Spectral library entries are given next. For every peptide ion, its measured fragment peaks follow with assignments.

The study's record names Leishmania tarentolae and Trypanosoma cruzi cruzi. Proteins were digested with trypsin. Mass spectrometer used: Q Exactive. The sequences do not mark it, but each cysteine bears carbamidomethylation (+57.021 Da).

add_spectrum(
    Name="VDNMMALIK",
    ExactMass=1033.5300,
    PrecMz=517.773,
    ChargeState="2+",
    MZ=np.array([72.082, 84.081, 86.097, 87.056, 88.040, 104.053, 129.102, 130.087, 143.118, 147.113, 169.097, 187.108, 203.085, 215.103, 218.095, 230.077, 242.185, 246.091, 260.197, 316.169, 329.146, 334.127, 361.118, 373.282, 377.132, 384.189, 431.143, 444.318, 448.168, 492.158, 546.172, 561.250, 563.196, 575.359, 659.250, 676.277, 706.398, 803.422, 820.442, 918.442, 935.469]),
    RelativeIntensity=np.array([100.0, 2.5, 5.0, 6.8, 1.2, 2.4, 3.1, 3.6, 1.8, 9.9, 7.9, 14.0, 1.3, 12.7, 1.1, 2.7, 1.0, 1.9, 5.5, 3.2, 4.3, 2.0, 2.1, 3.7, 2.0, 1.1, 1.1, 5.3, 3.8, 1.3, 1.8, 2.7, 3.0, 6.2, 2.0, 1.9, 3.1, 1.2, 6.1, 1.7, 8.7]),
    ion=["immonium V", "immonium K-NH3", "immonium L/I", "immonium N", "immonium D", "immonium M", "y1-H2O", "y1-NH3", "", "y1", "", "a2", "int(MA)", "b2", "int(NM-CO)", "int(DN)", "y2-H2O", "int(NM)", "y2", "int(MAL)", "b3", "int(MMA)", "int(DNM)", "y3", "int(NMM)", "", "", "y4", "int(NMMA)", "int(DNMM)", "", "", "", "y5", "", "", "y6", "y7-NH3", "y7", "y8-NH3", "y8"]
)
Confidence: 99%